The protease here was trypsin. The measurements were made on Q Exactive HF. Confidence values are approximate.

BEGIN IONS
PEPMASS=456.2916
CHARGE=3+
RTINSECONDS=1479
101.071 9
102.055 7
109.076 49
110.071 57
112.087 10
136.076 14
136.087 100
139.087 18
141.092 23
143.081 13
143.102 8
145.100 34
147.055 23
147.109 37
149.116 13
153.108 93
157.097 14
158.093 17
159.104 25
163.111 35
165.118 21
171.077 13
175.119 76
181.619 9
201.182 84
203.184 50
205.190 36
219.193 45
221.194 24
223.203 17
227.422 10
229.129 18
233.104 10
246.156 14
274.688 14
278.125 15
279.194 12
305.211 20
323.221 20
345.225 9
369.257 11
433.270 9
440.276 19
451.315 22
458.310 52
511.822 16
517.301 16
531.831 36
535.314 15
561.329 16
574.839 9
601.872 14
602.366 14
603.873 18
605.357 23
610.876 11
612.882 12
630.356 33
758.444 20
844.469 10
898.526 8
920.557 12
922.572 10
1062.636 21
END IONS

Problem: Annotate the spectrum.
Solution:
- y1 +R, 175.119
- y2 +A, 246.156
- y3 +V, 345.225
- y4 +I, 458.310
- y6 +GD, 630.356
- b1++ +(+304.21)-K(+304.21), 369.257
- b4++ +GDI, 511.822
- y1-NH3, 158.093
- y2-NH3, 229.129
- R-NH3 immonium, 112.087
- intact tag, 305.211

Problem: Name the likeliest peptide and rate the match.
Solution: (+304.21)-K(+304.21)GDIVAR
Probability correct: 98%
Alternative assignments: -

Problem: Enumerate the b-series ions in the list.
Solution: b1 and b4.

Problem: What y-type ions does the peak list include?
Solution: y1, y2, y3, y4 and y6.

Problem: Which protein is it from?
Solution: Serine/threonine-protein kinase N2 (PKN2, A0A452DYY8), residues 687 to 693; number of other genes with the same peptide: 9.

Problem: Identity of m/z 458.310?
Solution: That's y4 at m/z 458.310, in other words the last 4 residues (IVAR), charge 1+.